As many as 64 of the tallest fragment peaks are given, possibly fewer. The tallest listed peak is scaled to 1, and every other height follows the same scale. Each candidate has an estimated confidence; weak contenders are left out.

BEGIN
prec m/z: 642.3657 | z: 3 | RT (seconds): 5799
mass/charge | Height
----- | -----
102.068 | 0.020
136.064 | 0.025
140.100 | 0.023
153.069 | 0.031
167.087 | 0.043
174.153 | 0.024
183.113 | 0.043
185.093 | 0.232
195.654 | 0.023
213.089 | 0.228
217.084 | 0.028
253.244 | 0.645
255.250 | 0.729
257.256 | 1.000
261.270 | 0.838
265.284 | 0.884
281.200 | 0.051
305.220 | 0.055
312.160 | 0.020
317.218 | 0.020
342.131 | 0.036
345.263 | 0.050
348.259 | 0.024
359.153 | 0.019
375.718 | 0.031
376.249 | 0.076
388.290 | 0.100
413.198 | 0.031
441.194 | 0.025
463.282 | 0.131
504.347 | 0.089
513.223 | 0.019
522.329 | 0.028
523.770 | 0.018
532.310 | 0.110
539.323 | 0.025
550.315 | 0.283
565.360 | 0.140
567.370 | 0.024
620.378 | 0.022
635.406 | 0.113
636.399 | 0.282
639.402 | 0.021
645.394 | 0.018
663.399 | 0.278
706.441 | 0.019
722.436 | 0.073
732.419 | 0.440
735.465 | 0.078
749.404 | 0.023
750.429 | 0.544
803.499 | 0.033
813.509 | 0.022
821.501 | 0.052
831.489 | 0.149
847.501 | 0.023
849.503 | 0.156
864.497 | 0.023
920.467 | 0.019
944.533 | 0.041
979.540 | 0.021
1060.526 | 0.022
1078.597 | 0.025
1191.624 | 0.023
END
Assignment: [+304.2071]-ASSLSVPDEVAK[+304.2071]N
How sure: 0.99
Theoretical neutral mass: 1924.0763 Da; Precursor mass error: -0.5 ppm; Backbone bonds with an ion: 11 of 12; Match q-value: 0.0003; Organism: Cricetulus griseus; Precursor neutral mass: 1924.075 Da; Stretches of unproven order: K12-N13
Marked peaks: 750.429 b5, 732.419 b5-H2O, 550.315 b3, 636.399 y3, 663.399 b4, 849.503 b6, 831.489 b6-H2O, 565.360 y2, 463.282 b2, 635.406 a4, 532.310 b3-H2O, 735.465 y4, 376.249 b1, 722.436 a5, 821.501 a6, 944.533 internal-PDEVAK[+304.2071], 342.131 internal-PDE, 441.194 internal-VPDE, 348.259 a1, 864.497 y5, 979.540 y6, 645.394 b4-H2O

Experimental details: Organism(s): Cricetulus griseus. Digestion was done with trypsin. Measurements were performed with timsTOF Pro as the instrument.